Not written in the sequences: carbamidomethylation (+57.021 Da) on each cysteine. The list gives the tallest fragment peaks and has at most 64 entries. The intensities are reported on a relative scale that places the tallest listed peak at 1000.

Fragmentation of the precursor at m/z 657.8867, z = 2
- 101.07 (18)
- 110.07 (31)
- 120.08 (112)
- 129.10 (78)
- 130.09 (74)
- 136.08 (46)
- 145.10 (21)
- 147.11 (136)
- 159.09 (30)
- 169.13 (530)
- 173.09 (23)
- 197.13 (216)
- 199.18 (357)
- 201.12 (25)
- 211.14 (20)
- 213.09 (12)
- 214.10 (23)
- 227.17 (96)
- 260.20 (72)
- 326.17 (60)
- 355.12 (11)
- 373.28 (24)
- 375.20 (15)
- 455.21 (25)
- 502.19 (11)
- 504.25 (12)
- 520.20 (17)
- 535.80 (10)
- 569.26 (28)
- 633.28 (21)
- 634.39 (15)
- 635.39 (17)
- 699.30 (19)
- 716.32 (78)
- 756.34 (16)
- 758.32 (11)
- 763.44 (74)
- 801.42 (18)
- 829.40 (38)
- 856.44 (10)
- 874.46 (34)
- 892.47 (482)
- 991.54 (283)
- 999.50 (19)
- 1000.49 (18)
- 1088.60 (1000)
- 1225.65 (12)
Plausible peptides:
1) LLPVEENFLLK - 99%
Modified residues: none; Molecular formula: C63H103N13O17; Precursor mass error: -0.5 ppm; Matched intensity: 90%; Backbone bonds with an ion: 8 of 10; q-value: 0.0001; Species: Danio rerio; Order not fixed by the main ion series: N7-F8
Identified fragments: 147.11: y1 +K, 260.20: y2 +L, 373.28: y3 +L, 634.39: y5 +NF, 763.44: y6 +E, 892.47: y7 +E, 991.54: y8 +V, 1088.60: y9 +P, 227.17: b2 +LL, 129.10: y1-H2O, 130.09: y1-NH3, 874.46: y7-H2O, 535.80: y9-H2O++, 199.18: a2, 169.13: int(PV-CO), 197.13: int(PV), 211.14: int(LP), 326.17: int(PVE), 375.20: int(NFL), 455.21: int(PVEE), 504.25: int(ENFL), 520.20: int(EENF), 569.26: int(PVEEN), 716.32: int(PVEENF), 120.08: imm(F)

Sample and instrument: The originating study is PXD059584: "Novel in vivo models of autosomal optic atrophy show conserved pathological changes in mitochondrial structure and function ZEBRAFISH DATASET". The sample originates from Danio rerio. Sample conditions: material: larval heads. Peptides were generated by digestion with trypsin. Note that the instrument was Q Exactive. The software merged each recognised isotope cluster into one peak at charge 1.